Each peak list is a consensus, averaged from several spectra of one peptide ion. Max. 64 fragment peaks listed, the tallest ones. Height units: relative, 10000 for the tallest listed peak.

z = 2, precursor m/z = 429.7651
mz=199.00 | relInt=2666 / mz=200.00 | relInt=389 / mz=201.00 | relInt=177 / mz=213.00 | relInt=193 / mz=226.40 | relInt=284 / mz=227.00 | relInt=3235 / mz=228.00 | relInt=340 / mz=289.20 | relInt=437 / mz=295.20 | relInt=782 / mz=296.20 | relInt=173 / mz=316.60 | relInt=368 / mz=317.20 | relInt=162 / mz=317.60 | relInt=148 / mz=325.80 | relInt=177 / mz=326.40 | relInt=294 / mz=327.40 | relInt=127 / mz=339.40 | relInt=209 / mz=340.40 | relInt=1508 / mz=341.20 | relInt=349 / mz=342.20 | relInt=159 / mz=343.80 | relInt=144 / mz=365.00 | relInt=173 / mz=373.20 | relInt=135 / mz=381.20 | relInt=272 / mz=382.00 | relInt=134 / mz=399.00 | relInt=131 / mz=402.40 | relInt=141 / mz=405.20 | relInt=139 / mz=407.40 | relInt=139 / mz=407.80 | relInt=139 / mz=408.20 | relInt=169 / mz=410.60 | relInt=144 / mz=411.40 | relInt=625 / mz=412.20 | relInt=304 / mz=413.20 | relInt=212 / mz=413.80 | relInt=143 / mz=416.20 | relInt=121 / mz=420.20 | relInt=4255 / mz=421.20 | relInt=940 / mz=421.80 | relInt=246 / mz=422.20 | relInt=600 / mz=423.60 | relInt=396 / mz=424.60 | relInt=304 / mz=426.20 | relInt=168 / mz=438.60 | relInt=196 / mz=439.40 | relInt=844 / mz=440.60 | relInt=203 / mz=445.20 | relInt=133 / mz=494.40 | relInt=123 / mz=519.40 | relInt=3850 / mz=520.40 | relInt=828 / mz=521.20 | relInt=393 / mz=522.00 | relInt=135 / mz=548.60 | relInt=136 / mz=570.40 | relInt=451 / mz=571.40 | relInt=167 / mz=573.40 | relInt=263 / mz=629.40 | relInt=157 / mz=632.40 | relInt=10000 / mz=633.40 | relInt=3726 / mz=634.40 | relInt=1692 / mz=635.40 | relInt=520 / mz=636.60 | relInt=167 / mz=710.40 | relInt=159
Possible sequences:
- LLLVMNR (prob. 98%)
Formula: C38H71N11O9S
Backbone bonds with an ion: 4 of 6
Residues the ladder does not order: N6-R7
Annotation: 289.20 y2, 420.20 y3, 519.40 y4, 632.40 y5, 340.40 b3, 439.40 b4, 570.40 b5, 411.40 a4, 421.20 y3 iso1, 520.40 y4 iso1, 571.40 b5 iso1, 633.40 y5 iso1

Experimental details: The sample under study is from Danio rerio. Fragmentation type: CID. Fragment masses are of low resolution, good to about 0.5 m/z.